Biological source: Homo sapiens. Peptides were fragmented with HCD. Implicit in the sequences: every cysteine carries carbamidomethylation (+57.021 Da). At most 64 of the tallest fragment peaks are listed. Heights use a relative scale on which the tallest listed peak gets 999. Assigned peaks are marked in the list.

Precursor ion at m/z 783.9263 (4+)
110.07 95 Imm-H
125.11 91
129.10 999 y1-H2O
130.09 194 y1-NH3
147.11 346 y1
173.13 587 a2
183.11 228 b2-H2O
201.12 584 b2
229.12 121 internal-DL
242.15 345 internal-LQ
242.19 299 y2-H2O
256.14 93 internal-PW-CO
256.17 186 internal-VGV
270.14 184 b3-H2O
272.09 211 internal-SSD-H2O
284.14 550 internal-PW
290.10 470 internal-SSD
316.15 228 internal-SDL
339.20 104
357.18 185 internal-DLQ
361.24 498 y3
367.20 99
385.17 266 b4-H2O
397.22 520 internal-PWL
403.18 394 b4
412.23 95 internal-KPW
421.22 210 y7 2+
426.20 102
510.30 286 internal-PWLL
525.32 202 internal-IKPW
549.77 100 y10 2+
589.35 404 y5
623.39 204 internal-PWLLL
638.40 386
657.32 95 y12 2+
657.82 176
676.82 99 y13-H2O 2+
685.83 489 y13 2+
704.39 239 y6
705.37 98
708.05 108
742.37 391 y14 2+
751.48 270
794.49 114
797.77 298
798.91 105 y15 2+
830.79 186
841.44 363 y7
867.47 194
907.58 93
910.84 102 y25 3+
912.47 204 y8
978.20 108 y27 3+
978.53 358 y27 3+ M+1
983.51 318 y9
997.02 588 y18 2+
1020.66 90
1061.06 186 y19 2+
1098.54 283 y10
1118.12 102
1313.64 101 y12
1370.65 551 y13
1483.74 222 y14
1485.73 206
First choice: LSSDLQVGVIKPWLLLGSQDAAHDLDTLK, very high, 99%
Molecular formula: C141H230N36O44 | Error: -3.4 ppm | From protein: Dual specificity protein phosphatase 19 (DUSP19, Q8WTR2) | Order not shown by the fragments: L1-S2, S3-D4, L5-I10, P12-L14, S18-Q19, L25-D26, T27-L28